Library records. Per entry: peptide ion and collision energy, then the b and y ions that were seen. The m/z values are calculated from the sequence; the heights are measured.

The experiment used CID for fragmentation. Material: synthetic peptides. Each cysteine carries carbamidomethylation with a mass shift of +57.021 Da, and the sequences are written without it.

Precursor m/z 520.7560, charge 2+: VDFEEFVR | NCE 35
175.12 | 67 y_1; 215.10 | 264 b_2; 274.19 | 75 y_2; 340.17 | 1 y_5(2+);
362.17 | 90 b_3; 413.71 | 473 y_6(2+); 421.26 | 226 y_3; 471.22 | 20 y_7(2+);
491.21 | 115 b_4; 550.30 | 443 y_4; 620.26 | 83 b_5; 679.34 | 364 y_5;
767.32 | 62 b_6; 826.41 | 999 y_6; 866.39 | 98 b_7; 941.44 | 175 y_7

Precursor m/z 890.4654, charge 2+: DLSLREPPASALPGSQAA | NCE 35
289.15 | 4 y_3; 316.15 | 2 b_3; 376.18 | 5 y_4; 429.23 | 2 b_4;
433.20 | 2 y_5; 490.26 | 1 b_9(2+); 530.26 | 664 y_6; 569.30 | 6 b_11(2+);
585.34 | 44 b_5; 625.84 | 12 b_12(2+); 643.34 | 104 y_7; 674.37 | 8 b_13(2+);
676.35 | 10 y_14(2+); 702.88 | 7 b_14(2+); 714.38 | 228 y_8; 732.89 | 29 y_15(2+);
746.39 | 13 b_15(2+); 776.41 | 72 y_16(2+); 801.41 | 135 y_9; 810.42 | 107 b_16(2+);
811.43 | 30 b_7; 845.94 | 364 b_17(2+); 872.45 | 68 y_10; 908.48 | 3 b_8;
969.50 | 20 y_11; 979.52 | 79 b_9; 1066.55 | 238 y_12; 1137.59 | 117 b_11;
1195.60 | 34 y_13; 1250.67 | 999 b_12; 1347.73 | 7 b_13; 1351.70 | 21 y_14;
1404.75 | 9 b_14; 1464.78 | 4 y_15; 1491.78 | 22 b_15; 1551.81 | 1 y_16;
1619.84 | 1 b_16

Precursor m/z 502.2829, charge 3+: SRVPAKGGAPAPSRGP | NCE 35
173.09 | 23 y_2; 220.63 | 25 b_4(2+); 244.14 | 77 b_2; 256.15 | 11 b_5(2+);
257.14 | 25 y_5(2+); 292.66 | 168 y_6(2+); 320.20 | 11 b_6(2+); 341.19 | 92 y_7(2+);
343.21 | 70 b_3; 377.22 | 9 b_8(2+); 405.22 | 70 y_9(2+); 412.74 | 85 b_9(2+);
416.23 | 237 y_4; 440.26 | 275 b_4; 461.27 | 850 b_10(2+); 496.79 | 217 b_11(2+);
511.30 | 22 b_5; 513.28 | 34 y_5; 545.31 | 114 b_12(2+); 581.82 | 97 y_13(2+);
584.32 | 999 y_6; 631.35 | 176 y_14(2+); 666.88 | 27 b_14(2+); 681.37 | 86 y_7;
696.42 | 45 b_7; 709.40 | 11 y_15(2+); 753.44 | 12 b_8; 809.43 | 20 y_9;
824.47 | 45 b_9; 921.53 | 35 b_10; 994.54 | 21 y_11

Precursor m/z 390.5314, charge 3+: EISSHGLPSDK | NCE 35
131.57 | 1 y_2(2+); 147.11 | 3 y_1; 175.09 | 1 y_3(2+); 223.62 | 408 y_4(2+);
243.13 | 8 b_2; 262.14 | 4 y_2; 277.63 | 2 b_5(2+); 280.16 | 3 y_5(2+);
306.14 | 1 b_6(2+); 349.17 | 15 y_3; 362.68 | 12 b_7(2+); 377.20 | 11 y_7(2+);
411.21 | 1 b_8(2+); 417.20 | 1 b_4; 420.71 | 121 y_8(2+); 446.22 | 999 y_4;
464.23 | 450 y_9(2+); 512.24 | 2 b_10(2+); 520.77 | 1 y_10(2+); 554.26 | 1 b_5;
559.31 | 1 y_5; 611.28 | 1 b_6; 616.33 | 1 y_6; 724.36 | 1 b_7

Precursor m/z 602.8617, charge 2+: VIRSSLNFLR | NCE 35
175.12 | 147 y_1; 213.16 | 66 b_2; 272.17 | 29 b_5(2+); 288.20 | 60 y_2;
369.26 | 446 b_3; 375.22 | 35 y_6(2+); 435.27 | 108 y_3; 456.29 | 99 b_4;
459.26 | 102 b_8(2+); 496.79 | 178 y_8(2+); 543.32 | 82 b_5; 549.31 | 182 y_4;
553.33 | 122 y_9(2+); 656.41 | 107 b_6; 662.40 | 139 y_5; 749.43 | 290 y_6;
770.45 | 364 b_7; 836.46 | 999 y_7; 917.52 | 531 b_8; 992.56 | 17 y_8;
1030.60 | 691 b_9; 1105.65 | 3 y_9

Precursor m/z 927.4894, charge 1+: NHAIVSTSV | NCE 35
306.17 | 70 y_3; 323.15 | 329 b_3; 393.20 | 13 y_4; 436.23 | 554 b_4;
492.27 | 17 y_5; 535.30 | 999 b_5; 605.35 | 87 y_6; 622.33 | 288 b_6;
676.39 | 72 y_7; 723.38 | 254 b_7; 810.41 | 603 b_8; 813.45 | 61 y_8

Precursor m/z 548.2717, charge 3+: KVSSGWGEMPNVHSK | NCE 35
158.10 | 2 b_3(2+); 186.11 | 2 y_3(2+); 228.17 | 20 b_2; 230.13 | 15 b_5(2+);
234.14 | 41 y_2; 235.64 | 9 y_4(2+); 292.66 | 2 y_5(2+); 315.20 | 34 b_3;
323.17 | 63 b_6(2+); 341.19 | 414 y_6(2+); 371.20 | 95 y_3; 402.23 | 40 b_4;
406.71 | 351 y_7(2+); 416.20 | 106 b_8(2+); 459.26 | 62 b_5; 470.27 | 46 y_4;
471.23 | 27 y_8(2+); 481.72 | 74 b_9(2+); 499.74 | 74 y_9(2+); 530.25 | 308 b_10(2+);
584.32 | 68 y_5; 621.29 | 37 y_11(2+); 636.81 | 49 b_12(2+); 645.34 | 95 b_6;
664.81 | 66 y_12(2+); 681.37 | 999 y_6; 702.36 | 63 b_7; 705.34 | 78 b_13(2+);
708.32 | 380 y_13(2+); 748.85 | 136 b_14(2+); 757.86 | 456 y_14(2+); 812.41 | 98 y_7;
831.40 | 450 b_8; 941.45 | 18 y_8; 962.44 | 169 b_9; 998.47 | 33 y_9;
1184.55 | 3 y_10; 1272.60 | 6 b_12

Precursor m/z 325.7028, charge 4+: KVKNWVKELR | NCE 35
114.59 | 1 b_2(2+); 119.43 | 1 b_3(3+); 144.61 | 3 y_2(2+); 157.44 | 17 b_4(3+);
175.12 | 74 y_1; 178.64 | 3 b_3(2+); 182.45 | 1 y_4(3+); 209.13 | 19 y_3(2+);
215.47 | 10 y_5(3+); 228.17 | 14 b_2; 273.17 | 32 y_4(2+); 277.50 | 26 y_6(3+);
288.20 | 99 y_2; 315.52 | 21 y_7(3+); 322.71 | 1 y_5(2+); 328.70 | 1 b_5(2+);
338.20 | 14 b_8(3+); 358.21 | 51 y_8(3+); 378.23 | 32 b_6(2+); 391.24 | 999 y_9(3+);
415.75 | 112 y_6(2+); 417.25 | 92 y_3; 442.28 | 30 b_7(2+); 470.31 | 4 b_4;
472.77 | 73 y_7(2+); 536.82 | 43 y_8(2+); 545.34 | 25 y_4; 563.34 | 1 b_9(2+);
586.35 | 1 y_9(2+); 644.41 | 3 y_5; 656.39 | 2 b_5; 755.46 | 2 b_6;
830.49 | 1 y_6; 944.53 | 1 y_7

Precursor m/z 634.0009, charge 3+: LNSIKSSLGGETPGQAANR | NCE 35
175.12 | 1 y_1; 216.12 | 8 y_4(2+); 228.13 | 33 b_2; 280.15 | 8 y_5(2+);
289.16 | 36 y_2; 308.66 | 8 y_6(2+); 315.17 | 39 b_3; 322.19 | 11 b_6(2+);
357.19 | 641 y_7(2+); 360.20 | 87 y_3; 407.71 | 243 y_8(2+); 422.25 | 12 b_8(2+);
428.25 | 40 b_4; 431.24 | 131 y_4; 450.76 | 8 b_9(2+); 472.23 | 33 y_9(2+);
479.27 | 16 b_10(2+); 500.74 | 33 y_10(2+); 529.25 | 92 y_11(2+); 543.79 | 110 b_11(2+);
556.35 | 46 b_5; 559.29 | 109 y_5; 585.80 | 493 y_12(2+); 594.32 | 963 b_12(2+);
616.32 | 614 y_6; 643.38 | 24 b_6; 671.35 | 38 b_14(2+); 672.83 | 40 y_14(2+);
713.37 | 999 y_7; 730.41 | 33 b_7; 735.38 | 104 b_15(2+); 736.88 | 22 y_15(2+);
793.42 | 55 y_16(2+); 814.42 | 133 y_8; 836.93 | 189 y_17(2+); 843.49 | 86 b_8;
900.51 | 53 b_9; 943.46 | 8 y_9; 957.54 | 23 b_10; 1000.48 | 8 y_10;
1057.50 | 12 y_11; 1086.58 | 99 b_11; 1170.59 | 17 y_12; 1187.63 | 250 b_12;
1284.68 | 3 b_13; 1341.70 | 2 b_14; 1344.65 | 1 y_14

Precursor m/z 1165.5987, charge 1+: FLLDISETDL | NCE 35
348.18 | 4 y_3; 374.24 | 20 b_3; 489.27 | 172 b_4; 564.25 | 40 y_5;
602.35 | 288 b_5; 677.34 | 39 y_6; 689.39 | 138 b_6; 792.36 | 41 y_7;
818.43 | 301 b_7; 905.45 | 80 y_8; 919.48 | 409 b_8; 1018.53 | 6 y_9;
1034.50 | 999 b_9

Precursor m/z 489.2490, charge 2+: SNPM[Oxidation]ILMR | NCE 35
175.12 | 20 y_1; 202.08 | 87 b_2; 299.14 | 16 b_3; 306.16 | 46 y_2;
340.19 | 3 y_5(2+); 388.71 | 999 y_6(2+); 419.24 | 35 y_3; 446.17 | 21 b_4;
532.33 | 17 y_4; 559.25 | 17 b_5; 672.34 | 26 b_6; 679.36 | 11 y_5;
776.42 | 313 y_6; 803.38 | 24 b_7; 890.46 | 1 y_7

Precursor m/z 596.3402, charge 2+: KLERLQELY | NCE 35
182.08 | 31 y_1; 242.19 | 17 b_2; 295.17 | 46 y_2; 320.71 | 5 b_5(2+);
371.23 | 42 b_3; 384.74 | 30 b_6(2+); 411.23 | 1 y_6(2+); 424.21 | 8 y_3;
449.26 | 117 b_7(2+); 475.75 | 3 y_7(2+); 505.80 | 999 b_8(2+); 527.33 | 41 b_4;
532.29 | 6 y_8(2+); 552.27 | 10 y_4; 640.41 | 58 b_5; 665.35 | 3 y_5;
768.47 | 109 b_6; 821.45 | 45 y_6; 897.52 | 108 b_7; 950.49 | 94 y_7;
1010.60 | 45 b_8; 1063.58 | 139 y_8

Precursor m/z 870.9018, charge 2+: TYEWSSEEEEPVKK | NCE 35
265.12 | 97 b_2; 275.21 | 55 y_2; 374.28 | 8 y_3; 394.16 | 187 b_3;
471.33 | 505 y_4; 494.25 | 6 y_8(2+); 537.77 | 42 y_9(2+); 580.24 | 101 b_4;
581.29 | 59 y_10(2+); 600.37 | 158 y_5; 667.27 | 106 b_5; 674.33 | 523 y_11(2+);
729.41 | 470 y_6; 738.85 | 748 y_12(2+); 754.30 | 31 b_6; 797.85 | 47 b_13(2+);
820.38 | 181 y_13(2+); 858.46 | 302 y_7; 883.35 | 14 b_7; 987.50 | 227 y_8;
1012.39 | 53 b_8; 1074.53 | 627 y_9; 1141.43 | 82 b_9; 1161.56 | 999 y_10;
1270.47 | 184 b_10; 1347.64 | 447 y_11; 1367.53 | 2 b_11; 1466.60 | 76 b_12;
1476.69 | 184 y_12; 1594.69 | 19 b_13